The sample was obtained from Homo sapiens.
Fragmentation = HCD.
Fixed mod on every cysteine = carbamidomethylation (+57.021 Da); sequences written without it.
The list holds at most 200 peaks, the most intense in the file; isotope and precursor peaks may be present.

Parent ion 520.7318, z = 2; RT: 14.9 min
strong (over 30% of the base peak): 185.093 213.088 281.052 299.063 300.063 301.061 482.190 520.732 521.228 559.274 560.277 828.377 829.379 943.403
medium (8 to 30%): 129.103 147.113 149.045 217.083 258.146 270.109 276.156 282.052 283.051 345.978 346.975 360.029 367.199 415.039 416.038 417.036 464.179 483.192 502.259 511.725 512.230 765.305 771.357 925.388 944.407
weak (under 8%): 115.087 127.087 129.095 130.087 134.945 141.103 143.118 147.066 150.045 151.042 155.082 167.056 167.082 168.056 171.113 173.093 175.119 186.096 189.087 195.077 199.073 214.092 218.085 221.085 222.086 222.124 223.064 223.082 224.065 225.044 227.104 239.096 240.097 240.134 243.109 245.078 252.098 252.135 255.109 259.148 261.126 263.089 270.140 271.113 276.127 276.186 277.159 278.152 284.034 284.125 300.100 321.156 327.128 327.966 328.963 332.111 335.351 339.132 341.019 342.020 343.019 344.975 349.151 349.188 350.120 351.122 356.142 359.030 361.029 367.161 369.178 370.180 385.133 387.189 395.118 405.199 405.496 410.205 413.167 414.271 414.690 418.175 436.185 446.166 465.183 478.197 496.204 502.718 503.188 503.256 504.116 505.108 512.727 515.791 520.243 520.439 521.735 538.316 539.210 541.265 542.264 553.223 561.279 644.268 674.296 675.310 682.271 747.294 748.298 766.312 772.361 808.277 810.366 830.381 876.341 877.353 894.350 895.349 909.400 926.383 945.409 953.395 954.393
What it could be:
- PDGPDGPEEK (confidence 99%)
Modifications: none | Elemental formula: C43H65N11O19 | Mass error: +3.1 ppm | Backbone bonds with an ion: 9 of 9 | Source protein: U1 small nuclear ribonucleoprotein 70 kDa (SNRNP70, P08621) | Species: Homo sapiens | Measured neutral mass: 1039.449 Da | Stretches of unproven order: none
Ion assignments: 559.274 [y5] | 828.377 [y8] | 520.732 [precursor²⁺] | 213.088 [b2] | 482.190 [b5] | 943.403 [y9] | 829.379 [y8 M+1] | 560.277 [y5 M+1] | 185.093 [a2] | 276.156 [y2] | 258.146 [y2-H2O] | 944.407 [y9 M+1] | 270.109 [b3] | 464.179 [b5-H2O] | 771.357 [y7] | 511.725 [precursor-H2O²⁺] | 147.113 [y1] | 483.192 [b5 M+1] | 765.305 [b8] | 129.103 [y1-H2O] | 925.388 [y9-H2O] | 512.230 [precursor-H2O²⁺ M+1] | 772.361 [y7 M+1] | 130.087 [y1-NH3] | 674.296 [y6] | 214.092 [b2 M+1] | 810.366 [y8-H2O] | 894.350 [b9] | 747.294 [b8-H2O] | 465.183 [b5-H2O M+1] | 766.312 [b8 M+1] | 271.113 [b3 M+1] | 155.082 [int. GP] | 876.341 [b9-H2O] | 387.189 [y3-H2O] | 830.381 [y8 M+2] | 277.159 [y2 M+1] | 945.409 [y9 M+2] | 413.167 [int. GPEE] | 541.265 [y5-H2O] | 895.349 [b9 M+1] | 127.087 [int. GP-CO] | 385.133 [int. DGPD] | 259.148 [y2-H2O M+1] | 186.096 [a2 M+1] | 512.727 [precursor-H2O²⁺ M+2] | 539.210 [b6] | 284.125 [int. GPE] | 561.279 [y5 M+2] | 367.161 [b4] | 414.690 [y8²⁺] | 227.104 [int. PE] | 405.199 [y3] | 496.204 [int. PDGPE] | 542.264 [y5-H2O M+1] | 748.298 [b8-H2O M+1] | 252.098 [b3-H2O] | 349.151 [b4-H2O] | 195.077 [b2-H2O]